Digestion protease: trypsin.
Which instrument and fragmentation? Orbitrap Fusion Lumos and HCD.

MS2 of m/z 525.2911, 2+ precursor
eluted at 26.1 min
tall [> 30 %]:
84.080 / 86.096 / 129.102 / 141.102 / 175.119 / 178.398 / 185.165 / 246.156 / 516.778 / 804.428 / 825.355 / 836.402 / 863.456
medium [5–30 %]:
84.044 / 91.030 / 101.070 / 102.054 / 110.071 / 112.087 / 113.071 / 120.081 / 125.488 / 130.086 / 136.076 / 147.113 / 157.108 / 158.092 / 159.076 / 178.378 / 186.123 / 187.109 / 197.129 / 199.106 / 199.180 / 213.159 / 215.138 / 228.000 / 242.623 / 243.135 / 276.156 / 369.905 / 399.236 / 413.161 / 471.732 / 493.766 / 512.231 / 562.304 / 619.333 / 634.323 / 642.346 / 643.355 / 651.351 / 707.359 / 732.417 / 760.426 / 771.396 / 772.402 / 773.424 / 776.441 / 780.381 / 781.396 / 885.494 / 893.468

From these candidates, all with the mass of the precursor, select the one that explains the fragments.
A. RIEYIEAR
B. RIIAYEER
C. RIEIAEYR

RIEYIEAR (A).

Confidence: 0.99
Interpreted peaks: 175.119 (y1), 246.156 (y2), 651.351 (y5), 780.381 (y6), 893.468 (y7), 399.236 (b3), 562.304 (b4), 804.428 (b6), 157.108 (y1-H2O), 158.092 (y1-NH3), 634.323 (y5-NH3), 516.778 (parent-NH3²⁺), 84.044 (imm. E-H2O), 86.096 (imm. L/I), 102.054 (imm. E), 112.087 (imm. R-NH3), 136.076 (imm. Y)